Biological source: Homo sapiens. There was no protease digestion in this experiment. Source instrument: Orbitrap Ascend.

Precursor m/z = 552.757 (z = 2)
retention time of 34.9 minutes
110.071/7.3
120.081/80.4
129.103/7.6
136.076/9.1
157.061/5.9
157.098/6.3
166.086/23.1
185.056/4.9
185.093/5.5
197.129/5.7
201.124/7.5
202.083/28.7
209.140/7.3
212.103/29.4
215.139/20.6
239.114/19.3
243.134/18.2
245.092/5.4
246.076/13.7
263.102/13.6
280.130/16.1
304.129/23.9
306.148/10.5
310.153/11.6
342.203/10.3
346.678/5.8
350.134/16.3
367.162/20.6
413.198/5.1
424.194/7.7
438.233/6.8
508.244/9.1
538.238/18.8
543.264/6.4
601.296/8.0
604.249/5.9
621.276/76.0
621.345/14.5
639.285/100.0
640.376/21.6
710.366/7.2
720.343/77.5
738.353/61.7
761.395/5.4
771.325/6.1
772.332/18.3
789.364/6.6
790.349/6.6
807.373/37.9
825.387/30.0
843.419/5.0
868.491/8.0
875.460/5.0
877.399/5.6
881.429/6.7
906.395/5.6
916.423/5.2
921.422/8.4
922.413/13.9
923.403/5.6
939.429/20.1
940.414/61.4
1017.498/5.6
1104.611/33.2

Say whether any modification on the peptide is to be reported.
Nope.

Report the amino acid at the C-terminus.
Phenylalanine (F)

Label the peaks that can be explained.
y1 +F at 166.09, y2 +N at 280.13, y3 +S at 367.16, b2 +TH at 239.11, b3 +A at 310.15, b4 +N at 424.19, b5 +N at 538.24, b6 +T at 639.29, b7 +V at 738.35, b8 +S at 825.39, b8(2+) at 413.20, b9 +N at 939.43, y2-NH3 at 263.10, y3-NH3 at 350.13, b6-H2O at 621.28, b7-H2O at 720.34, b8-H2O at 807.37, b9-H2O at 921.42, internal TV at 201.12, internal SN at 202.08, imm(H) at 110.07, imm(F) at 120.08

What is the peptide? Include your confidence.
THANNTVSNF (prob. 0.99)

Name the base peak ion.
m/z 639.285, ion b6, the first 6 residues (THANNT), charge 1+.

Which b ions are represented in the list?
b2, b3, b4, b5, b6, b7, b8 and b9.